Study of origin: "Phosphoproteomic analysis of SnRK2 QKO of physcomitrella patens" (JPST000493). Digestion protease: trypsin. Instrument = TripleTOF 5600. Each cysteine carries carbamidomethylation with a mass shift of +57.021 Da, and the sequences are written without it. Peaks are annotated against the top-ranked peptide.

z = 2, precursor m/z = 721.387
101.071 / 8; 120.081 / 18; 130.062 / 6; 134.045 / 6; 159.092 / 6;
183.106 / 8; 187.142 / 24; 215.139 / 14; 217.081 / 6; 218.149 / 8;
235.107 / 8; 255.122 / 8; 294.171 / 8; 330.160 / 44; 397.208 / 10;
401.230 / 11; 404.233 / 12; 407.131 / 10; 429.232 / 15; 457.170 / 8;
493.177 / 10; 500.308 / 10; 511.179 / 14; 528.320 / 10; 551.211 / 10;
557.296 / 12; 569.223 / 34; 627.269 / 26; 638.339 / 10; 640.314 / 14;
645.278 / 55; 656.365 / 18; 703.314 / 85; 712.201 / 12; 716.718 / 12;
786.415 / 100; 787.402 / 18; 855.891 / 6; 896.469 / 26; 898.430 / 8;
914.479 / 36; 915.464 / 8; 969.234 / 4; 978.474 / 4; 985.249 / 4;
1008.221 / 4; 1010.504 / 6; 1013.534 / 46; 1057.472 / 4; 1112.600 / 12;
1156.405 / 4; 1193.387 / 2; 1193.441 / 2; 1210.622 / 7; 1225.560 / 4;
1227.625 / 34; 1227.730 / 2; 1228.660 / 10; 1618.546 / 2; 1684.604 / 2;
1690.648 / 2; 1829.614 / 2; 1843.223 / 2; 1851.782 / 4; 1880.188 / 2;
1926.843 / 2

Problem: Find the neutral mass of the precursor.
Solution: 1440.759 Da, calculated as (m/z − 1.00728) × 2.

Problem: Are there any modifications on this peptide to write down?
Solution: Nope.

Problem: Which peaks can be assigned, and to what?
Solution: 101.071 is Q immonium; 159.092 is W immonium; 187.142 is a2; 215.139 is b2; 218.149 is y2; 330.160 is b3; 404.233 is y3; 429.232 is b4; 638.339 is b6-H2O; 656.365 is b6; 786.415 is y7; 896.469 is y8-H2O; 914.479 is y8; 1013.534 is y9; 1112.600 is y10; 1210.622 is y11-NH3; 1227.625 is y11

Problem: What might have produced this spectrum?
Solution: TLDVVQPVADWAK, 0.99

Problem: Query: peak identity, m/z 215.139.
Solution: The ion b2 accounts for m/z 215.139: the first 2 residues (TL), charge 1+.

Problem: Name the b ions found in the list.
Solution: b2, b3, b4 and b6.

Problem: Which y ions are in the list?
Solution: y2, y3, y7, y8, y9, y10 and y11.